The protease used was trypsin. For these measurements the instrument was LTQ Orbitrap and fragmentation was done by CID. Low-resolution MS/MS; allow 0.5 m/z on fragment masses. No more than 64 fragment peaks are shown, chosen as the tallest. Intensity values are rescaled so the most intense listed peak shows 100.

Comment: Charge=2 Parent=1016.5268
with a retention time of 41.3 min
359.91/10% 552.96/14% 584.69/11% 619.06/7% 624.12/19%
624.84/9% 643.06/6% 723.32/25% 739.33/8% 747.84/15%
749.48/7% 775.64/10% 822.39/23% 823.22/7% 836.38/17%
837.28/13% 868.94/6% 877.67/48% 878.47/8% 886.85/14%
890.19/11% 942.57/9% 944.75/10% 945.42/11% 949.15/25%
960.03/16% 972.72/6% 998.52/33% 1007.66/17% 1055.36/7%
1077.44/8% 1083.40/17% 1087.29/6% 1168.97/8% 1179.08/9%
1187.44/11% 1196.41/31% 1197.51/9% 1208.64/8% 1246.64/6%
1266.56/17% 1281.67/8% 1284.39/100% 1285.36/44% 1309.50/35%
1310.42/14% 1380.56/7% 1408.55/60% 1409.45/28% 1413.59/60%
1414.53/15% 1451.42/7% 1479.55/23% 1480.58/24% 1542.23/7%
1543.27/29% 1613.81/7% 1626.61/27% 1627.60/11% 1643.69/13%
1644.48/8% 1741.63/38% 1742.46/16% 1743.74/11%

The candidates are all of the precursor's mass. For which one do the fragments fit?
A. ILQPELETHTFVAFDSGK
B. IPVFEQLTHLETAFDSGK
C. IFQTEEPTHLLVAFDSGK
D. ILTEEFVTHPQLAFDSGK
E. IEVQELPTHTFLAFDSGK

C, i.e. IFQTEEPTHLLVAFDSGK. b and y ions that find a matching peak: 11 for A, 8 for B, 22 for C, 8 for D and 7 for E.

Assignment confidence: near certain
Ions assigned:
y5 552.96
y6 624.12
y7 723.32
y8 836.38
y9 949.15
y11 1187.44
y12 1284.39
y12++ 643.06
y13 1413.59
y15 1643.69
y15++ 822.39
y17++ 960.03
b5 619.06
b9 1083.40
b10 1196.41
b11 1309.50
b12 1408.55
b13 1479.55
b14 1626.61
b15 1741.63
y12-H2O 1266.56
a9 1055.36
a12 1380.56
precursor-H2O++ 1007.66
b10 M+1 1197.51
y12 M+1 1285.36
b11 M+1 1310.42
b12 M+1 1409.45
y13 M+1 1414.53
b13 M+1 1480.58
b14 M+1 1627.60
b15 M+1 1742.46